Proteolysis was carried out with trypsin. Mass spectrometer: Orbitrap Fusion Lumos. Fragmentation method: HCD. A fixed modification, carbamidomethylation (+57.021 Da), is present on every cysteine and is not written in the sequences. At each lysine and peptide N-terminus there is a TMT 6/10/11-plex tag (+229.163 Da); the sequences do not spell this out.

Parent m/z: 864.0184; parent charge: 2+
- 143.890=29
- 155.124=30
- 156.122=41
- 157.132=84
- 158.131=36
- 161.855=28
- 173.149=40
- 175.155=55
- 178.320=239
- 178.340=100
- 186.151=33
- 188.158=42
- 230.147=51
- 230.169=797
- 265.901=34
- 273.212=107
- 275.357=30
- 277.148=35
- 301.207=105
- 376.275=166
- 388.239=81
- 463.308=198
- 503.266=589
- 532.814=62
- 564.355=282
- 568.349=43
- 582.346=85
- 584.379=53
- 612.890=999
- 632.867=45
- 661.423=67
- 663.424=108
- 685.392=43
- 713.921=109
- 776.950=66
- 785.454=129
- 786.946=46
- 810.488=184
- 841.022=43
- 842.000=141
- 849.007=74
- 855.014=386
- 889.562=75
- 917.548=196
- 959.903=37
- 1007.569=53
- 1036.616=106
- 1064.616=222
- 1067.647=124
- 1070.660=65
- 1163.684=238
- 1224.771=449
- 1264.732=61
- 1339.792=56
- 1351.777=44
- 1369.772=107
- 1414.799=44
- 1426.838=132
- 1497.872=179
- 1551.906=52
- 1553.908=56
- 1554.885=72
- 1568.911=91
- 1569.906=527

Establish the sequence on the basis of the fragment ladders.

The uncharged mass of the precursor at m/z 864.0184 (2+) is 1726.022 Da.

In the y series, reading runs from the C-terminus and begins at water plus a proton (19.018):
y1 376.275: +357.257 = K(+229.16)
y2 463.308: +87.033 = S
y3 564.355: +101.047 = T
y4 663.424: +99.069 = V
y5 810.488: +147.064 = F
y7 1224.771: +414.283 = possibly G + K(+229.16) (order not shown)
y8 1339.792: +115.021 = a gap consistent with D
y9 1426.838: +87.046 = S
From the final y ion to the full peptide (MH+): 300.19 = A with the terminal +229.16

b series, read from the N-terminus, starting from a proton (1.007):
b1 301.207: +300.200 = A with the terminal +229.16
b2 388.239: +87.032 = S
b3 503.266: +115.027 = a gap consistent with D
b5 917.548: +414.282 = possibly G + K(+229.16) (order not shown)
b6 1064.616: +147.068 = F
b7 1163.684: +99.068 = V
b8 1264.732: +101.048 = T
MH+ less water exceeds the last b ion by 444.29, corresponding to possibly K(+229.16) + S (order not shown)

Together the steps give AS<gap 115.027><gap 414.282>FVTSK, with each open stretch written as its mass.

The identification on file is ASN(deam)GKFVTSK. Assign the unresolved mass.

- N(deam): calculated 115.027, observed 115.027
- GK(tmt): calculated 414.279, observed 414.282
The whole peptide comes to 1726.023 Da, against 1726.022 measured.

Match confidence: near certain
Fragment matches:
- y7++, 612.890
- whole tag, 230.169
- b3, 503.266
- y7, 1224.771
- parent-H2O++, 855.014
- y3, 564.355
- b7, 1163.684
- b6, 1064.616
- y2, 463.308
- b5, 917.548
- y5, 810.488
- y1, 376.275
- y9, 1426.838
- y9++, 713.921
- y4, 663.424
- a1, 273.212
- a6, 1036.616
- b1, 301.207
- b7++, 582.346
- b2, 388.239
- internal GKFV, 661.423
- b6++, 532.814
- b8, 1264.732
- y8, 1339.792
- y6++, 584.379
- b8++, 632.867